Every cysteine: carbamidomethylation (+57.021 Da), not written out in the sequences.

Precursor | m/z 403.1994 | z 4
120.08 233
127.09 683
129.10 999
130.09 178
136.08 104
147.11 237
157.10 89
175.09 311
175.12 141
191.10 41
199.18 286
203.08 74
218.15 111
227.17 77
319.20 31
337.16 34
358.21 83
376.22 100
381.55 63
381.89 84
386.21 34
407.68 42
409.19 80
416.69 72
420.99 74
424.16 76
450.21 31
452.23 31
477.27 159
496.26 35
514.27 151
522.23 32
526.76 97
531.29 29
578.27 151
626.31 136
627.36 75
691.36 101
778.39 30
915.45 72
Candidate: AMGVAQHHDSVTGTAK 0.99
Mods: none
Chemical formula: C66H108N22O23S
Precursor mass error: +0.4 ppm
Bonds covered: 10 of 15
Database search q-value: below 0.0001
Precursor neutral mass: 1608.768 Da
What each peak is:
129.10  y1-18
130.09  y1-17
147.11  y1
175.09  a2
203.08  b2
218.15  y2
319.20  y3
337.16  AQH internal
358.21  y4-18
376.22  y4
477.27  y5
526.76  y10^2
626.31  y12^2
778.39  y8
915.45  y9

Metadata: Taxon: Trichoplax sp. H2. Conditions of this sample: material: whole animals. Digestion protease: trypsin. The instrument was Q Exactive, and the fragmentation method was HCD.